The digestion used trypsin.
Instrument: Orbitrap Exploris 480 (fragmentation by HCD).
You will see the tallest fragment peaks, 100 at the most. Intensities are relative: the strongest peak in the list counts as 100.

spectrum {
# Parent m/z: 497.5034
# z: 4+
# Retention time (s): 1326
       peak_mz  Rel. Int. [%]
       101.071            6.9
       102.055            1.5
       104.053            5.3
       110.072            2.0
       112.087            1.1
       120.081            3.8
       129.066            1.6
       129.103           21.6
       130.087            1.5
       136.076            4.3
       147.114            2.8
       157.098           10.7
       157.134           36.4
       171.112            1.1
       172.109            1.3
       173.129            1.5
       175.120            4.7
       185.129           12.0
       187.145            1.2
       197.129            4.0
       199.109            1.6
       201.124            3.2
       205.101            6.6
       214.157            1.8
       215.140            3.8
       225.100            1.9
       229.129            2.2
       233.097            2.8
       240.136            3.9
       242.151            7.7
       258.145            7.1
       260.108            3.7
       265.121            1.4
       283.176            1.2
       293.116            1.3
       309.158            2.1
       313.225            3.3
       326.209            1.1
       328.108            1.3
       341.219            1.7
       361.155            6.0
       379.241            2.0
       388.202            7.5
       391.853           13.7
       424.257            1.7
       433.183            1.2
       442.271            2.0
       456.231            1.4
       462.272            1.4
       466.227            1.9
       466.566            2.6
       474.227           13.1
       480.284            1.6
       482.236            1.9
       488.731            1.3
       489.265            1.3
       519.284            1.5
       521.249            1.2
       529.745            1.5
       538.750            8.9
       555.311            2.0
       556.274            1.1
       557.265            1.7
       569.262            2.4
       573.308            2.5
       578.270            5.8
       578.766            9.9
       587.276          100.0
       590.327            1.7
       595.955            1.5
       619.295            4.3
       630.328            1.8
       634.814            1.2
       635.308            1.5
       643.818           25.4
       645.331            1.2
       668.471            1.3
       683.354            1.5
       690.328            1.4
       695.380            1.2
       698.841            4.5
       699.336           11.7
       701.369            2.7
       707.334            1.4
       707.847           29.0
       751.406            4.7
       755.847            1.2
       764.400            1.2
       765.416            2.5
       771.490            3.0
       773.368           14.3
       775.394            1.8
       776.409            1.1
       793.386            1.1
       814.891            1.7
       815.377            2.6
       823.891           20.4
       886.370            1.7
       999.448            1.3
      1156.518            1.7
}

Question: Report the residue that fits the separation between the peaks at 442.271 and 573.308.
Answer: Spacing 131.037 -> methionine (M), residue mass 131.040.

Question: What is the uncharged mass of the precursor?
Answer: It is 1985.984 Da, since (m/z − 1.00728) × 4 gives that value.

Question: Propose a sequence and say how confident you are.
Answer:
1. ALGVTMQLPEGDRHGYSR: 99%

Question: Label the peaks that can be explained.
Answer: 101.071 = immonium Q, 102.055 = immonium E, 104.053 = immonium M, 110.072 = immonium H, 112.087 = immonium R-NH3, 129.103 = int. GV-CO, 136.076 = immonium Y, 157.098 = int. GV, 157.134 = a2, 171.112 = int. LG, 173.129 = int. VT-CO, 175.120 = y1, 185.129 = b2, 201.124 = int. VT, 205.101 = int. TM-CO, 214.157 = a3, 233.097 = int. TM, 240.136 = int. GVT-H2O, 242.151 = b3, 258.145 = int. GVT, 260.108 = int. MQ, 313.225 = a4, 341.219 = b4, 361.155 = int. TMQ, 388.202 = y6^2, 391.853 = y10^3, 424.257 = b5-H2O, 442.271 = b5, 474.227 = y8^2, 482.236 = y4, 529.745 = y9-H2O^2, 538.750 = y9^2, 573.308 = b6, 578.270 = y10-H2O^2, 578.766 = y10-NH3^2, 587.276 = y10^2, 619.295 = y5, 634.814 = y11-H2O^2, 635.308 = y11-NH3^2, 643.818 = y11^2, 683.354 = b7-H2O, 698.841 = y12-H2O^2, 699.336 = y12-NH3^2, 701.369 = b7, 707.847 = y12^2, 773.368 = y13^2, 775.394 = y6, 814.891 = y14-H2O^2, 815.377 = y14-NH3^2, 823.891 = y14^2, 1156.518 = y10-NH3

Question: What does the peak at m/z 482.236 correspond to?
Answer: For m/z 482.236, the assignment is y4: the last 4 residues (GYSR), charge 1+.